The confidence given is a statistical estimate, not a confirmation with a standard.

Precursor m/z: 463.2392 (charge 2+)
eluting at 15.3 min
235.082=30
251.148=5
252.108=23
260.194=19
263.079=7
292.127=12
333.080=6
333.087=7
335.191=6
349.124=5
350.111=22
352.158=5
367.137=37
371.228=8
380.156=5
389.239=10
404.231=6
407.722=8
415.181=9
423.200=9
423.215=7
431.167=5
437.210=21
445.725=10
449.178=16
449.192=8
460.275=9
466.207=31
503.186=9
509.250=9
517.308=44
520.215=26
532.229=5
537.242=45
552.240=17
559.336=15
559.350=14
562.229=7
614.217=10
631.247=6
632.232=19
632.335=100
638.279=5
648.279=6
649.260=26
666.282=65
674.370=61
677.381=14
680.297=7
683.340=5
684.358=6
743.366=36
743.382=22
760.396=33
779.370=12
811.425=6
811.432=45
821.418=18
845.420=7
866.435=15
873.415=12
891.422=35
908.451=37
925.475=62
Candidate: NHDVAELK [99%]
Modifications: none
Calculated monoisotopic mass: 924.4665 Da
Explained intensity: 50%
Measured neutral mass: 924.464 Da
Order not fixed by the main ion series: none
Assigned peaks: 260.19 is y2, 389.24 is y3, 460.28 is y4, 559.35 is y5, 674.37 is y6, 811.43 is y7, 252.11 is b2, 367.14 is b3, 466.21 is b4, 537.24 is b5, 666.28 is b6, 779.37 is b7, 371.23 is y3-H2O, 235.08 is b2-NH3, 349.12 is b3-H2O, 350.11 is b3-NH3, 449.18 is b4-NH3, 520.22 is b5-NH3, 648.28 is b6-H2O, 649.26 is b6-NH3, 509.25 is a5, 925.48 is prec, 415.18 is int DVAE, 423.20 is int HDVA

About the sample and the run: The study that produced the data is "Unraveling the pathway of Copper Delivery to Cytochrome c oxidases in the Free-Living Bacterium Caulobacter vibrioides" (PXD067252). The analysed material came from Caulobacter vibrioides NA1000. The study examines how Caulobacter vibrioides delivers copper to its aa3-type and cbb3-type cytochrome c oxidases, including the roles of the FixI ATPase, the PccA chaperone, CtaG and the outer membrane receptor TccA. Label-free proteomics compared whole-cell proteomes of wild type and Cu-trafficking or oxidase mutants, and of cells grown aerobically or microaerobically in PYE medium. Recorded for this sample: strain: NA1000; material: whole cells. enzyme=trypsin. Spectra were acquired on timsTOF Pro.